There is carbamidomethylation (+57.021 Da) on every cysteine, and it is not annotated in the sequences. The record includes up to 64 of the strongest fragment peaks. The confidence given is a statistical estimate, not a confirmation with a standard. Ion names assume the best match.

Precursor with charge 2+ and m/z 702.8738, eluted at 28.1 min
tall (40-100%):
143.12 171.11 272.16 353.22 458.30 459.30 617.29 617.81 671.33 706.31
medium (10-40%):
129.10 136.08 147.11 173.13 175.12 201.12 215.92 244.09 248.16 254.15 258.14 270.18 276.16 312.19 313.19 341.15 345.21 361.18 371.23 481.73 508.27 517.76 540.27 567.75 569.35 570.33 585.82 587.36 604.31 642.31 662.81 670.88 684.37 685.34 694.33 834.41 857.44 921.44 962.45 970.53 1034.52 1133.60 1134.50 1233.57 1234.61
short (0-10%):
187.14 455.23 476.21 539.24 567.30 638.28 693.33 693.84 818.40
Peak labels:
mz,ion
147.11,y1+ +K
276.16,y2+ +E
706.31,y6+
834.41,y7+ +K
921.44,y8+ +S
1034.52,y9+ +I
517.76,y9++
1133.60,y10+ +V
567.30,y10++
171.11,b2+ +AV
272.16,b3+ +T
371.23,b4+ +V
129.10,y1-H2O+
258.14,y2-H2O+
642.31,y6-CH4SO+
857.44,y8-CH4SO+
970.53,y9-CH4SO+
254.15,b3-H2O+
353.22,b4-H2O+
143.12,a2+
670.88,prec-CH4SO++
Peptide call: AVTVISKPM(ox)ADEK, confident, 99%
Theoretical neutral mass: 1403.7330 Da
Precursor error: +0.0 ppm
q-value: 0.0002
Source protein: H/ACA ribonucleoprotein complex subunit 2 (Esi_0462_0003, D7G227)
Neutral mass: 1403.733 Da
Order not shown by the fragments: A1-V2, P8-D11

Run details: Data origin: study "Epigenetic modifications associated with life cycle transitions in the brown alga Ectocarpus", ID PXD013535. Source species: Ectocarpus siliculosus. Recorded for this sample: strain: Ec32; material: histones from isolated nuclei; extract: acid-extracted histones, SDS-PAGE gel band, protease digest. Protease for the digest: trypsin. The instrument in this experiment was Q Exactive HF-X; ions were fragmented by HCD.